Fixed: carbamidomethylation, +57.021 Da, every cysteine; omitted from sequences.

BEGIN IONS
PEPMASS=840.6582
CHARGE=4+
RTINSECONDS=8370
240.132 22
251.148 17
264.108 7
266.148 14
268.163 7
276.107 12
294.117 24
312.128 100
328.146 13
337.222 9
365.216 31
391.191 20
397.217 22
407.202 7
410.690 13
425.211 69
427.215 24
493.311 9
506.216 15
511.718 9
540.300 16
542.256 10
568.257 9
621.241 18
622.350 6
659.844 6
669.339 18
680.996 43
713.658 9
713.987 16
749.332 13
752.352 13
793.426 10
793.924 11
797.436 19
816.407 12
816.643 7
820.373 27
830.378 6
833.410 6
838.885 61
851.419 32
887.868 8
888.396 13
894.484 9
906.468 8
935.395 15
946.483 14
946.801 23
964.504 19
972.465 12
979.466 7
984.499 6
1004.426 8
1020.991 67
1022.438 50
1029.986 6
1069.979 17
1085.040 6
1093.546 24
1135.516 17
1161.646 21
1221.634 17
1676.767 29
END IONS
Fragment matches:
y_3: 391.191
y_4: 506.216
y_5: 621.241
y_6: 749.332
y_7: 820.373
y_7^2: 410.690
y_8: 935.395
y_9: 1022.438
y_9^2: 511.718
y_10: 1135.516
y_10^2: 568.257
y_15^2: 887.868
y_19^2: 1069.979
y_19^3: 713.658
b_3: 312.128
b_4: 425.211
b_7: 752.352
b_8: 851.419
b_9: 964.504
b_10: 1093.546
b_11: 1221.634
b_12^2: 659.844
b_15^2: 793.426
y_9-H2O: 1004.426
y_15-H3PO4: 1676.767
y_15-H3PO4^2: 838.885
y_18-H3PO4^2: 972.465
y_19-H3PO4^2: 1020.991
y_20-H3PO4^2: 1085.040
b_3-H2O: 294.117
b_4-H2O: 407.202
b_8-H2O: 833.410
b_9-H2O: 946.483
a_4: 397.217
int HL: 251.148
int PPA: 266.148
int PAV: 268.163
int PTE: 328.146
int PPAV: 365.216
int PTEV: 427.215
int PTEVI: 540.300
int PTEVIE: 669.339
y_19^3 M+1: 713.987
b_15^2 M+1: 793.924
Sequence: SSHLPTEVIEKPPAVPVS[Phospho]FEISDAKDDSER
P(correct): 0.99
Elemental formula: C143H228N37O54P
Monoisotopic mass: 3358.5970 Da
Precursor mass error: +2.0 ppm
Bonds covered: 17 of 29
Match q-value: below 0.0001
Precursor neutral mass: 3358.604 Da

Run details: Species in the dataset: Macaca mulatta and Rattus norvegicus. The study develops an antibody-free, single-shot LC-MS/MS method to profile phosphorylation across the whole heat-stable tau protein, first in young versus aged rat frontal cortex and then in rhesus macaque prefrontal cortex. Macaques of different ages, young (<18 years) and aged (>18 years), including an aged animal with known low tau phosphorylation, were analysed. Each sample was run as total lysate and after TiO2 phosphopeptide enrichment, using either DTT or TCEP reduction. Conditions of this sample: material: dorsolateral prefrontal cortex; time: 25.3 years of age; age group: aged; extract: heat-stable fraction, TiO2 phosphopeptide enrichment. Enzymatic digestion was performed using trypsin. What were the spectra measured on? Q Exactive.